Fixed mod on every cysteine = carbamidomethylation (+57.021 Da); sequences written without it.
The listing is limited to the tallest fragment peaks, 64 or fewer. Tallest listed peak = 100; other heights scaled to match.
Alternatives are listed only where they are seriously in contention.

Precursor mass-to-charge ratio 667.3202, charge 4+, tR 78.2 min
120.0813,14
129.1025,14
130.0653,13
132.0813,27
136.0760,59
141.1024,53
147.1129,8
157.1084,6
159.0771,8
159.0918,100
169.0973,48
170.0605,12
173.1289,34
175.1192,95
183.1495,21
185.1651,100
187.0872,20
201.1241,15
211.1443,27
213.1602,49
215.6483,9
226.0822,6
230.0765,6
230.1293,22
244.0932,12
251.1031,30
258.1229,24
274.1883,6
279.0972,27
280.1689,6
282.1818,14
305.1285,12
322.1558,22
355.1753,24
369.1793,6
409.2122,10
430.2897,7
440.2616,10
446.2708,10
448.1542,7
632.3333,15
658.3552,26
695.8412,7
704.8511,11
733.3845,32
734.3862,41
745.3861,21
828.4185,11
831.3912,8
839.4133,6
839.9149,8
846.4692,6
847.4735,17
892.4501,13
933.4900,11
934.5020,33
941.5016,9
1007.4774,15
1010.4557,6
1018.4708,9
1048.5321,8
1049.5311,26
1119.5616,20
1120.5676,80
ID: IPAWYDNEGNVYVGRDEEEVRR
Certainty: 0.90
Chemical formula: C116H172N34O39
Mass error: -0.1 ppm
Matched intensity: 31%
Backbone bonds with an ion: 9 of 21
Protein's organism: Proteus mirabilis
Measured neutral mass: 2665.252 Da
Order taken from the database: I1-P2, W4-Y5, D6-E8, G9-D16, V20-R21
Fragment matches:
120.0813,14 [n/a]
129.1025,14 [n/a]
130.0653,13 [n/a]
132.0813,27 [n/a]
136.0760,59 [imm. Y]
141.1024,53 [n/a]
147.1129,8 [n/a]
157.1084,6 [y1-H2O+]
159.0771,8 [n/a]
159.0918,100 [imm. W]
169.0973,48 [n/a]
170.0605,12 [n/a]
173.1289,34 [n/a]
175.1192,95 [y1+]
183.1495,21 [a2+]
185.1651,100 [n/a]
187.0872,20 [n/a]
201.1241,15 [n/a]
211.1443,27 [b2+]
213.1602,49 [n/a]
215.6483,9 [y3++]
226.0822,6 [n/a]
230.0765,6 [n/a]
230.1293,22 [y5+++]
244.0932,12 [n/a]
251.1031,30 [n/a]
258.1229,24 [n/a]
274.1883,6 [n/a]
279.0972,27 [n/a]
280.1689,6 [y4++]
282.1818,14 [b3+]
305.1285,12 [n/a]
322.1558,22 [n/a]
355.1753,24 [int. PAW]
369.1793,6 [n/a]
409.2122,10 [y6++]
430.2897,7 [y3+]
440.2616,10 [n/a]
446.2708,10 [n/a]
448.1542,7 [n/a]
632.3333,15 [n/a]
658.3552,26 [n/a]
695.8412,7 [y11-NH3++]
704.8511,11 [n/a]
733.3845,32 [n/a]
734.3862,41 [n/a]
745.3861,21 [n/a]
828.4185,11 [n/a]
831.3912,8 [b21+++]
839.4133,6 [y14++]
839.9149,8 [y14++ isotope]
846.4692,6 [n/a]
847.4735,17 [n/a]
892.4501,13 [n/a]
933.4900,11 [n/a]
934.5020,33 [n/a]
941.5016,9 [n/a]
1007.4774,15 [n/a]
1010.4557,6 [n/a]
1018.4708,9 [y17++]
1048.5321,8 [n/a]
1049.5311,26 [n/a]
1119.5616,20 [n/a]
1120.5676,80 [n/a]
Probable co-eluting peptide: LVADSITSQLER [z=2] - b2+ 213.1602; y5+ 632.3333; y6+ 733.3845; y7+ 846.4692; y9+ 1048.5321; y10+ 1119.5616

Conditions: Species listed for the study: Candida albicans and Proteus mirabilis HI4320. Protein cleavage by trypsin. Acquisition was done on Q Exactive HF.